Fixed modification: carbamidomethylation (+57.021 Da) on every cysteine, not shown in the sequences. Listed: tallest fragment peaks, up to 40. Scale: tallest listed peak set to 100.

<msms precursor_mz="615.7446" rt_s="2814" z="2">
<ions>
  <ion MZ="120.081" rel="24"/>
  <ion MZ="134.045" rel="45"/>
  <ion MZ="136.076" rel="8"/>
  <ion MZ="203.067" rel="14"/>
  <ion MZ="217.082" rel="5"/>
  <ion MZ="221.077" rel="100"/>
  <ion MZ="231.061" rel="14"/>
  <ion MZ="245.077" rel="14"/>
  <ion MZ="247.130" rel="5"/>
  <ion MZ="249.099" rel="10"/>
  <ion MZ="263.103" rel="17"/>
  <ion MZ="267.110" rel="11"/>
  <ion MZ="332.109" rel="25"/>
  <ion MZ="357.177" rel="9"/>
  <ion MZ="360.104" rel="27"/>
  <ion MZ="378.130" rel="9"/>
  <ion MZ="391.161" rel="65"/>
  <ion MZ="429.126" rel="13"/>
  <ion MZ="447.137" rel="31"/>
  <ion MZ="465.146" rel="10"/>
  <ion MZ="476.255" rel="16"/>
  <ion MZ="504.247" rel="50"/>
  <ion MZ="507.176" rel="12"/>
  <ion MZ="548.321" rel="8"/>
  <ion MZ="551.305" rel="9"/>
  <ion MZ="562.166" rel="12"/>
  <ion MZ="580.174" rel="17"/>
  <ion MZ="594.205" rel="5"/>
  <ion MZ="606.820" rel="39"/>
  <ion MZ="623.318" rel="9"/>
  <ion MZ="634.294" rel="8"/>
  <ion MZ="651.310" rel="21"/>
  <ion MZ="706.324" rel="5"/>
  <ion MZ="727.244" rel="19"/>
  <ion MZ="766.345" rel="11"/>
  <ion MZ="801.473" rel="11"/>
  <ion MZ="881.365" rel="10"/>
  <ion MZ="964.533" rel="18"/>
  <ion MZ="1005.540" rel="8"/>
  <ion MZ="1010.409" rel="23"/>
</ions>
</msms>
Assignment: FDQLFDDESD - 0.99
Modifications: none
Calculated mass: 1229.4724 Da
Precursor error: +1.8 ppm
Protein match: SERPINE1 mRNA-binding protein 1 (SERBP1, Q8NC51)
Position in protein: 17-26
Precursor neutral mass: 1229.475 Da
Order taken from the database: F1-D2
Annotation: imm(F) = 120.081, y1 = 134.045, y2-H2O = 203.067, internal ES = 217.082, y2 = 221.077, internal DD = 231.061, internal DE = 245.077, b2 = 263.103, y3-H2O = 332.109, internal DQL = 357.177, internal DDE = 360.104, internal FDD = 378.130, b3 = 391.161, y4-H2O = 447.137, y4 = 465.146, a4 = 476.255, b4 = 504.247, internal FDDE = 507.176, y5-H2O = 562.166, y5 = 580.174, a5 = 623.318, b5-NH3 = 634.294, b5 = 651.310, y6 = 727.244, b6 = 766.345, b7 = 881.365, b8 = 1010.409

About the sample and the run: The material is from Homo sapiens. Fragmentation method: HCD.